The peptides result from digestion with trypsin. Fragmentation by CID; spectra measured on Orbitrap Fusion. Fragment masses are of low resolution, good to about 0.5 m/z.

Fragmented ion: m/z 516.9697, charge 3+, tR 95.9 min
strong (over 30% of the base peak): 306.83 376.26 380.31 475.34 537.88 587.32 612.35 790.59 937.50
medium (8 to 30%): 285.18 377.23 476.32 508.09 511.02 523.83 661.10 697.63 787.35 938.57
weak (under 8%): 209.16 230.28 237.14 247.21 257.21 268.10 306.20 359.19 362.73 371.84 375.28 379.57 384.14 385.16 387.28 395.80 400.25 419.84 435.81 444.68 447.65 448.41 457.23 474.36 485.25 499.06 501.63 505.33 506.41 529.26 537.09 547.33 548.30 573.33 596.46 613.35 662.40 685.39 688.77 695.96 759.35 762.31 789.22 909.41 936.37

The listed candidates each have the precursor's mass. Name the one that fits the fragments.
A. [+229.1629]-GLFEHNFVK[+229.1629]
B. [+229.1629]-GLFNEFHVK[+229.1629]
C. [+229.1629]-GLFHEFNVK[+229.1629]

Candidate B, [+229.1629]-GLFNEFHVK[+229.1629].

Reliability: 0.99
Matched peaks:
306.83: y3(2+)
359.19: y1-17
376.26: y1
377.23: y1 iso1
380.31: y4(2+)
395.80: b5(2+)
400.25: b2
475.34: y2
476.32: y2 iso1
511.02: precursor-18(3+)
537.88: b7(2+)
547.33: b3
548.30: b3 iso1
587.32: b8(2+)
612.35: y3
613.35: y3 iso1
937.50: b6
938.57: b6 iso1